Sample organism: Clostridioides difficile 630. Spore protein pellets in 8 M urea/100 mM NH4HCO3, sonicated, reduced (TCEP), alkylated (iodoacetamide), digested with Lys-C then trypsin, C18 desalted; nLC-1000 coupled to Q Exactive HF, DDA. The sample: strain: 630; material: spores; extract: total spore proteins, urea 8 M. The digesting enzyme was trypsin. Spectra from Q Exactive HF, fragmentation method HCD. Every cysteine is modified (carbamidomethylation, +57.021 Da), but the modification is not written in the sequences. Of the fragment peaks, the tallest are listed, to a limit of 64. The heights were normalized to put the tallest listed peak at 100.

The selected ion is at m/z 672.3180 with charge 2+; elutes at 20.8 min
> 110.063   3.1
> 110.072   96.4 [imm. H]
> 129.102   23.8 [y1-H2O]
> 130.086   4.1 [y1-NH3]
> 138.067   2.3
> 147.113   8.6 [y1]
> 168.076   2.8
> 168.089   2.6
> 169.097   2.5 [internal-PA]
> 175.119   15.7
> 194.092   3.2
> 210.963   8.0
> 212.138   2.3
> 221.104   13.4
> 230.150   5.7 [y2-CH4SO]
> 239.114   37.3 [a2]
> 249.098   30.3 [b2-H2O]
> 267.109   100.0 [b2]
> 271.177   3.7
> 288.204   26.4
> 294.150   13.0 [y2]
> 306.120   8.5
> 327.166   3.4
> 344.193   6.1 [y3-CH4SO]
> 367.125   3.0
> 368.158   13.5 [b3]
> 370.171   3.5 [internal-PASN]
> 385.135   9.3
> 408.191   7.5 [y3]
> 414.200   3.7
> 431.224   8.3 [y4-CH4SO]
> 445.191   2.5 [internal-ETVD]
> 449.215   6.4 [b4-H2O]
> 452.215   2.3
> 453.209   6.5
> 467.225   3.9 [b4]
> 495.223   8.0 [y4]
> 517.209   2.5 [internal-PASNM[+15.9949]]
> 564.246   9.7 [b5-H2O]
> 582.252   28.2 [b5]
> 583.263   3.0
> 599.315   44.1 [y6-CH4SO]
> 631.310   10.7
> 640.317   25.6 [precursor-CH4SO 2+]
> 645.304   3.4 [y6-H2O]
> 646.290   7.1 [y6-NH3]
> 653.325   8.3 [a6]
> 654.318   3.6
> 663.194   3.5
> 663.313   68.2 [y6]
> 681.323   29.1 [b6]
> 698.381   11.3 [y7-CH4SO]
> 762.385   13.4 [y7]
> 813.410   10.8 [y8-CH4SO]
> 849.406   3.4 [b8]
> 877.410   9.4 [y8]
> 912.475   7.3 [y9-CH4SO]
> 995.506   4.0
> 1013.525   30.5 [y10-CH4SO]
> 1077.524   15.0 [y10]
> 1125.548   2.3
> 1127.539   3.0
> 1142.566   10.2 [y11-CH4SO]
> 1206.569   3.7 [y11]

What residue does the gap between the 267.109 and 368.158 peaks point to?
Gap of 101.049 observed, consistent with residue mass 101.048 for threonine (T).

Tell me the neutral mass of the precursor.
Subtract 1.00728 from the m/z and multiply the result by 2: 1342.621 Da.

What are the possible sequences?
HETVDVPASNM[+15.9949]K (confident)

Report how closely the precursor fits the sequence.
We calculate m/z 672.3166, so the error is +2.0 ppm.

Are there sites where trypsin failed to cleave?
Missed cleavages: none.

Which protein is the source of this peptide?
Small ribosomal subunit protein uS8 (rpsH, Q18CH0), residues 22 to 33.

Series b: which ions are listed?
b2, b3, b4, b5, b6 and b8.